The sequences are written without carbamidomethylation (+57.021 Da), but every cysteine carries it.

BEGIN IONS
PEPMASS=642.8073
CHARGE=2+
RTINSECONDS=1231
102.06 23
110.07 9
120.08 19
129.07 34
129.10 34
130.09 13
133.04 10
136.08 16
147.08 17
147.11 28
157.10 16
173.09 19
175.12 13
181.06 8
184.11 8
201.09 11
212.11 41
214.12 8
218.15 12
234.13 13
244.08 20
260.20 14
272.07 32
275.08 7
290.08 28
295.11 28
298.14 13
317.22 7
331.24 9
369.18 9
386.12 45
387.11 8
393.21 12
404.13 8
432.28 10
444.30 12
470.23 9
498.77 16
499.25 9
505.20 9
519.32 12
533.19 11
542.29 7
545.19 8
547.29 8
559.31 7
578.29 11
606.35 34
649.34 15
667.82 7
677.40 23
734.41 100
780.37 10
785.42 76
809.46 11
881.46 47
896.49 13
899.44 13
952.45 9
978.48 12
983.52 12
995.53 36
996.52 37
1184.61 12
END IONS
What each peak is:
147.11,y1+
260.20,y2+
331.24,y3+
432.28,y4+
519.32,y5+
606.35,y6+
677.40,y7+
734.41,y8+
995.53,y10+
578.29,y11++
290.08,b2+
404.13,b3+
129.10,y1-H2O+
130.09,y1-NH3+
272.07,b2-H2O+
386.12,b3-H2O+
533.19,b4-H2O+
102.06,a1+
129.07,int GA
173.09,int TA
275.08,int CN
120.08,immonium F
133.04,immonium C(cam)
Leading candidate: ECNFGASSTALK
Confidence: 0.99
Runners-up: none found
Mods: only the fixed ones
Formula: C53H85N15O20S
Theoretical neutral mass: 1283.5816 Da
Matched intensity: 47%
Protein: CCN family member 1 (CCN1, O00622)
Residues: 77-88
Cleavage: one end was not made by the enzyme
Order not fixed by the main ion series: none

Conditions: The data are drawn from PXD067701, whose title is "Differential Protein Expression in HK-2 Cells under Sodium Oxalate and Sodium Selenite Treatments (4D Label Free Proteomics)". The sample was taken from Homo sapiens. Conditions of this sample: strain: HK-2; material: cells; treatment: sodium oxalate. Enzyme used for proteolysis: trypsin. Acquisition: HCD on Q Exactive.